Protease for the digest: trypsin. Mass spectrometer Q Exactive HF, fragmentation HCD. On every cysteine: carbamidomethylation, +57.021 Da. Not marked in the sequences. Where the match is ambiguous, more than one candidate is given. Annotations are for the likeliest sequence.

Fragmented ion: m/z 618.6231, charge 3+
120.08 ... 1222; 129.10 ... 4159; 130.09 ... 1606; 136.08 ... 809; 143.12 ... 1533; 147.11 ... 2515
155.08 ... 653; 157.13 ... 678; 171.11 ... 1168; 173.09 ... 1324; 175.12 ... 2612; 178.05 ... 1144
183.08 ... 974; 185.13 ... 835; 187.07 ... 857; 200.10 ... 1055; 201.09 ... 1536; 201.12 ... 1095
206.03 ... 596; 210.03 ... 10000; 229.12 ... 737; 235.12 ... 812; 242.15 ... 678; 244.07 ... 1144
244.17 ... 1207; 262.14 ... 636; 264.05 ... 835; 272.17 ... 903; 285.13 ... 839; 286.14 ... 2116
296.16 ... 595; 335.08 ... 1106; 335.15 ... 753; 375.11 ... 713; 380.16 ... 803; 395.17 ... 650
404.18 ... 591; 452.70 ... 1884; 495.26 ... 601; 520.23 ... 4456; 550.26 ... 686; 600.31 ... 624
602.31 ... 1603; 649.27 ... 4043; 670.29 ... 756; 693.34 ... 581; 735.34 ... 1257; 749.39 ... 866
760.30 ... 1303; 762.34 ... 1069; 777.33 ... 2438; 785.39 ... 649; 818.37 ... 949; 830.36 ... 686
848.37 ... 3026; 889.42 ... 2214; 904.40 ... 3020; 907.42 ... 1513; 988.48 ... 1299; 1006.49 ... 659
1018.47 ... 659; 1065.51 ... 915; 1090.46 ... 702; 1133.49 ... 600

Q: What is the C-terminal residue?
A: The residue is arginine (R).

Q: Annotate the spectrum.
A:
520.23	y_4
649.27	y_5
848.37	y_7
175.12	y_1
777.33	y_6
889.42	b_9-H2O
286.14	DAV internal
201.09	b_2
907.42	b_9
173.09	a_2
760.30	y_6-NH3
988.48	b_10-H2O
762.34	y_14-NH3++
183.08	b_2-H2O
818.37	b_8-H2O
380.16	y_6-H2O++
335.15	y_2
830.36	y_7-H2O
242.15	AVA internal
1018.47	y_9
1006.49	b_10
395.17	AAHD internal
495.26	b_5-H2O
1133.49	y_10
296.16	b_3-H2O

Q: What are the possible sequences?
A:
1. EAIQAAHDAVAQEGQCR (near certain, 99%)

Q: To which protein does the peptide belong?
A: Ubiquitin carboxyl-terminal hydrolase isozyme L1 (UCHL1, P09936), residues 137 to 153.

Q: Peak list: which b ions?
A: b2, b9 and b10.